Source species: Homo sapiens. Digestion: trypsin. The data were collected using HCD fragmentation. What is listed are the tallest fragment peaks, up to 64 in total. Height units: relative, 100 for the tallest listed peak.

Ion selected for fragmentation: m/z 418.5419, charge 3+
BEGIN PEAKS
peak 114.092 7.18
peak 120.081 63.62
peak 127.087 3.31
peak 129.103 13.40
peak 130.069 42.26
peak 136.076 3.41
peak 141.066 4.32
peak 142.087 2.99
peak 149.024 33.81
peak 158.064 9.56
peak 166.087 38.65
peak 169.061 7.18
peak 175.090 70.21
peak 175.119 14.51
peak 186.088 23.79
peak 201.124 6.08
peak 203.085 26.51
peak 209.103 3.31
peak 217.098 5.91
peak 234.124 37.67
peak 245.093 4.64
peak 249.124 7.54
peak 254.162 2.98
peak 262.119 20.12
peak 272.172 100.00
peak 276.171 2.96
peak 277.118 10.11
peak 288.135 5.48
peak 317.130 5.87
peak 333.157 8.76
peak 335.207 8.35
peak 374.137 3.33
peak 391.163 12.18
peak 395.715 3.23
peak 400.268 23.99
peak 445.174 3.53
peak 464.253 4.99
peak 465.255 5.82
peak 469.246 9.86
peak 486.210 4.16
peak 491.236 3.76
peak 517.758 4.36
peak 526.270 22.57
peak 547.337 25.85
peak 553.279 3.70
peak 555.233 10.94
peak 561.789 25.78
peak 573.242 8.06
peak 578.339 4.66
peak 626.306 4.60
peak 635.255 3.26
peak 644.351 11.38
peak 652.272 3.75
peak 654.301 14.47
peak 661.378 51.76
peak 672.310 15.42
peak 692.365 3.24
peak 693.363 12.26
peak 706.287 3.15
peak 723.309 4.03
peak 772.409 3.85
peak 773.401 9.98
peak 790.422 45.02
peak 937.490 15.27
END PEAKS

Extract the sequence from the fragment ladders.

With a charge of 3+, the precursor at m/z 418.5419 amounts to 1252.604 Da as a neutral molecule.

y series (read from the C-terminus; start 19.018, water plus a proton):
y1 175.119: +156.101 = R
y2 272.172: +97.053 = P
y3 400.268: +128.096 = K
y4 547.337: +147.069 = F
y5 661.378: +114.041 = N
y6 790.422: +129.044 = perhaps E
y7 937.490: +147.068 = F
Mass difference, last y ion to MH+: 316.12 = a gap that could be C(+57.02) + R

b ladder, read from the N-terminal end, beginning with a proton (1.007):
b2 203.085: +202.078 = a gap that could be A + M, or D + S, or T + T
b3 317.130: +114.045 = N

These singly charged ions give only part of the sequence: <gap 202.078>NF<gap 129.044>NFKPR.

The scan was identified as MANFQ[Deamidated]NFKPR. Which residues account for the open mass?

Gap 202.078 -> MA (202.078)
Gap 129.044 -> Q[Deamidated] (129.043)
Peptide mass: 1252.602 Da (calculated).

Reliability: 0.99
Fragment annotation:
y2 272.172
a2 175.090
immonium F 120.081
y5 661.378
y6 790.422
int(NF-CO) 234.124
b2 203.085
y4 547.337
y9 2+ 561.789
y3 400.268
int(AN) 186.088
y8 2+ 526.270
int(NF) 262.119
y7 937.490
y1 175.119
int(NFQ[Deamidated]) 391.163
y5-NH3 644.351
int(FQ[Deamidated]) 277.118
y6-NH3 773.401
y7 2+ 469.246
int(ANF) 333.157
int(FQ[Deamidated]-CO) 249.124
b3 317.130
y8-NH3 2+ 517.758
y9-NH3 2+ 553.279
y6 2+ 395.715
y2-H2O 254.162
int(FK) 276.171